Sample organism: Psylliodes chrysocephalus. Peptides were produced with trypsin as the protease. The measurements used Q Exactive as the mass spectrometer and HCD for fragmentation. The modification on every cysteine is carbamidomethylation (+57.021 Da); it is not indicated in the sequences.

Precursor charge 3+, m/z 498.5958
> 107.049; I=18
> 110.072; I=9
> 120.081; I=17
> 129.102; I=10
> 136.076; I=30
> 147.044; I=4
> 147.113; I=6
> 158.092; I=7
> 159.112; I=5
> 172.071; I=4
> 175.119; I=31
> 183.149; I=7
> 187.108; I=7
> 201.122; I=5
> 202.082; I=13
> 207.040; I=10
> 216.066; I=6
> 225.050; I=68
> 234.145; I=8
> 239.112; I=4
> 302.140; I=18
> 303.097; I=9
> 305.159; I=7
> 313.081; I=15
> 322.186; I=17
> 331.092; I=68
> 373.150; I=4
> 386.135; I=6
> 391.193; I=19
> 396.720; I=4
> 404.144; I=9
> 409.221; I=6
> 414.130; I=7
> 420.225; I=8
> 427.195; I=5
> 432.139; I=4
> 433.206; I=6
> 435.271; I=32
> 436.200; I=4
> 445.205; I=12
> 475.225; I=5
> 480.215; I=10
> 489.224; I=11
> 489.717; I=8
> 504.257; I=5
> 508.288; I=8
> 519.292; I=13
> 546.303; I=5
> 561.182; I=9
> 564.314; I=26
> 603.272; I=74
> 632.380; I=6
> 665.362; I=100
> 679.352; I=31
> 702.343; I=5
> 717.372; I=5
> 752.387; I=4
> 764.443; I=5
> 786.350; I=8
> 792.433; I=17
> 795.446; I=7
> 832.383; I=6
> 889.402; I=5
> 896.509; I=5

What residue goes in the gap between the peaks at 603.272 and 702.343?
Difference 99.071, in line with valine (V) (residue mass 99.068).

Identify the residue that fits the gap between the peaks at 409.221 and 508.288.
With a residue mass of 99.068, valine (V) matches the gap of 99.067.

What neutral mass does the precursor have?
1492.766 Da, from (m/z − 1.00728) × 3.

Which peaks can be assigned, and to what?
175.119: y1 +R
391.193: y3 +SE
603.272: y5 +PD
302.140: y5++
702.343: y6 +V
409.221: b4
508.288: b5 +V
679.352: b7 +GN
792.433: b8 +L
396.720: b8++
158.092: y1-NH3
764.443: a8
110.072: immonium H

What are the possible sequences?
{"HASLVGNLVPDSER": 0.99}

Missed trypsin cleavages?
Missed sites: 0.

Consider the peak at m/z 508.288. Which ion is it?
m/z 508.288: b5, the first 5 residues (HASLV), charge 1+.

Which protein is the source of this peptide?
CRAL-TRIO domain-containing protein (PSYICH_LOCUS7455, A0A9P0GCG0), residues 85 to 98.